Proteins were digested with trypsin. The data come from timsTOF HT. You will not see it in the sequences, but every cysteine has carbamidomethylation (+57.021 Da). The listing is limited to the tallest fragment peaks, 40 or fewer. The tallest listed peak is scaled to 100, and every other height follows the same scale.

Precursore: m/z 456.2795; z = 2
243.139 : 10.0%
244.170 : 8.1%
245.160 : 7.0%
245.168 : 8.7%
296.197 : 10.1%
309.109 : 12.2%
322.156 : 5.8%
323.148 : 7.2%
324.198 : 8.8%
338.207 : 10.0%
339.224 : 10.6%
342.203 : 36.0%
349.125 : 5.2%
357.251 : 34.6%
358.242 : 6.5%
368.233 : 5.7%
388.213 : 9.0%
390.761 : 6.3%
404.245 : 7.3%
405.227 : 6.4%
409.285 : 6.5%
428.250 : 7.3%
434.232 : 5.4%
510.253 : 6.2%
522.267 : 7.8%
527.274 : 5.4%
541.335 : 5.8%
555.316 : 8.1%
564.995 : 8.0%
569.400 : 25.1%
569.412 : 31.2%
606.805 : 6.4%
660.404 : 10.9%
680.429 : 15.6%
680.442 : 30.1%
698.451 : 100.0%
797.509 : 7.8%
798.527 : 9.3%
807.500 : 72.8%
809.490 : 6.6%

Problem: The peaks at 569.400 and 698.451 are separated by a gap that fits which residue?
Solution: They sit 129.051 apart, and that matches glutamate (E) (residue mass 129.043).

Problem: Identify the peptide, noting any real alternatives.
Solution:
* NVELVLPK [confident]

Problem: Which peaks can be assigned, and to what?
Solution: 244.170 y2; 357.251 y3; 569.400 y5; 698.451 y6; 797.509 y7; 555.316 b5; 680.429 y6-18; 342.203 VEL internal

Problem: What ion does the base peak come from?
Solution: The ion y6 gives the peak at m/z 698.451; it corresponds to the last 6 residues (ELVLPK), charge 1+.

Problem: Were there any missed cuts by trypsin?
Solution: There are none.

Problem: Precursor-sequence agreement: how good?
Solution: Expected m/z 456.2817; deviation -4.7 ppm.

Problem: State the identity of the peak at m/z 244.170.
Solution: That's y2 at m/z 244.170, in other words the last 2 residues (PK), charge 1+.